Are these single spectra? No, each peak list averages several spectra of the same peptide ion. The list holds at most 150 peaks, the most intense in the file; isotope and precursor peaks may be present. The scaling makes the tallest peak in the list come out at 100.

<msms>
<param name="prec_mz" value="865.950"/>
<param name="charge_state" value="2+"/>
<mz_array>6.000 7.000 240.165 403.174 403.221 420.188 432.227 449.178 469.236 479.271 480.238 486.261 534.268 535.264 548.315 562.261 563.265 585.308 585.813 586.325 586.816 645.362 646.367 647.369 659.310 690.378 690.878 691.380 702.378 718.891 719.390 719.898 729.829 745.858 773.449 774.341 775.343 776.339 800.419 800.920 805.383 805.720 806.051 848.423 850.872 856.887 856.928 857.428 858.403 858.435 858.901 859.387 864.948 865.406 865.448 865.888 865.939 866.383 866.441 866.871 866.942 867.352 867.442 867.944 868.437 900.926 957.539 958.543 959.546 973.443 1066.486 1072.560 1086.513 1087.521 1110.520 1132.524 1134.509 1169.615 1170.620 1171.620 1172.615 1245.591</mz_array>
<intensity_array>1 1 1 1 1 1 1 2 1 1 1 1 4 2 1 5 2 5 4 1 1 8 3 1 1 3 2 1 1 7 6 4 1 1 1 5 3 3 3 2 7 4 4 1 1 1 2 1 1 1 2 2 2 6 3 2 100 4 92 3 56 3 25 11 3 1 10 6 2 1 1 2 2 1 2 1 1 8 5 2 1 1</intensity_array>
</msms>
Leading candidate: MYGPIPDPSKPPLYR
Reliability: secure
Molecular formula: C81H123N19O21S
Bond coverage: 10 of 14
Protein match: DIBOA-glucoside dioxygenase BX6 (BX6, Q84TC2)
Location: 334-348
Order not fixed by the main ion series: P8-S9, P12-R15
What each peak is: b4 449.178, y8^2 479.271, a5 534.268, a5 13C 535.264, y4 548.315, b5 562.261, b5 13C 563.265, y10^2 585.308, y10^2 13C 585.813, y10^2 13C2 586.325, y10^2 13C3 586.816, y5 645.362, y5 13C 646.367, y5 13C2 647.369, b6 659.310, y12^2 690.378, y12^2 13C 690.878, y12^2 13C2 691.380, y13^2 718.891, y13^2 13C 719.390, y13^2 13C2 719.898, y6 773.449, b7 774.341, b7 13C 775.343, y14^2 800.419, y14^2 13C 800.920, prec-H2O^2 856.928, prec-H2O^2 13C 857.428, prec^2 865.939, prec^2 13C 866.441, prec^2 13C2 866.942, prec^2 13C3 867.442, y8 957.539, y8 13C 958.543, y8 13C2 959.546, y9 1072.560, b10 1086.513, b10 13C 1087.521, y10 1169.615, y10 13C 1170.620, y10 13C2 1171.620, y10 13C3 1172.615

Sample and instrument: The sample was taken from Zea mays. The fragments were produced by CID.